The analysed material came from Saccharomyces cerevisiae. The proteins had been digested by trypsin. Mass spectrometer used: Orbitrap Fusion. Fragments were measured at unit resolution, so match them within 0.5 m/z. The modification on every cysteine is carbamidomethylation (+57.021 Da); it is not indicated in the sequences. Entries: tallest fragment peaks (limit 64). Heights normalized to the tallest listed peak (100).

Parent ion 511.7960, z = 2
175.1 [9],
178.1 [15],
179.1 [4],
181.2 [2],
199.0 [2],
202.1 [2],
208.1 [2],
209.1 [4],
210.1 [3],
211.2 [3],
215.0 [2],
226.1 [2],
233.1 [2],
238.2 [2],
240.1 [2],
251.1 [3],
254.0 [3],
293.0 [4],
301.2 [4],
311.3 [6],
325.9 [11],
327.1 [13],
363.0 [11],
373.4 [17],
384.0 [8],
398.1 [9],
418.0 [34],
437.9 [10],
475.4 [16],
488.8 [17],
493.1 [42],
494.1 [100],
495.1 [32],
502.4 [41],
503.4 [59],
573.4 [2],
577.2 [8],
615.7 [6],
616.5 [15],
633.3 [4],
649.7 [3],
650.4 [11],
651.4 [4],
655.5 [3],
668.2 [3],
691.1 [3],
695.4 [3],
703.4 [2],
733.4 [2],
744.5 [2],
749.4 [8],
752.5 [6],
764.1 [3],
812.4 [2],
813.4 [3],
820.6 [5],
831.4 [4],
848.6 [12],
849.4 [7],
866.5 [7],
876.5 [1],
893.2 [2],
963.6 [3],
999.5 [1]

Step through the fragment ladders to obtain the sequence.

The precursor has m/z 511.7960 and charge 2+, which gives a neutral mass of 1021.577 Da.

The y-ion series, read from the C-terminus, with a start of 19.018 (water plus a proton):
y1 175.1: +156.1 = R
y3 373.4: +198.3 = possibly P + T, or V + V
y4 502.4: +129.0 = E
y6 752.5: +250.1 = possibly H + L/I, or S + Y
y7 866.5: +114.0 = N
Taking the last y ion from MH+ leaves 156.1 = R

b series (read from the N-terminus; start 1.007, a proton):
b(n) 650.4: +649.4 = a gap, not read here
b(n) 749.4: +99.0 = V
b(n) 848.6: +99.2 = V
The gap from the last b ion to the whole peptide (MH+, less water) is 156.0, which corresponds to R

The steps fix RN[250.1 Da]EVVR, where a mass stands for residues that they leave open.

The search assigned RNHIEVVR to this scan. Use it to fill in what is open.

- HI: calculated 250.143, observed 250.1
Peptide mass: 1021.578 Da (calculated).

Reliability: 0.99
Identified fragments:
ion	m/z
y1	175.1
b5^2	325.9
y3	373.4
y4	502.4
b5-NH3	633.3
b5	650.4
b5 13C	651.4
b6	749.4
y6	752.5
a7	820.6
b7	848.6
y7	866.5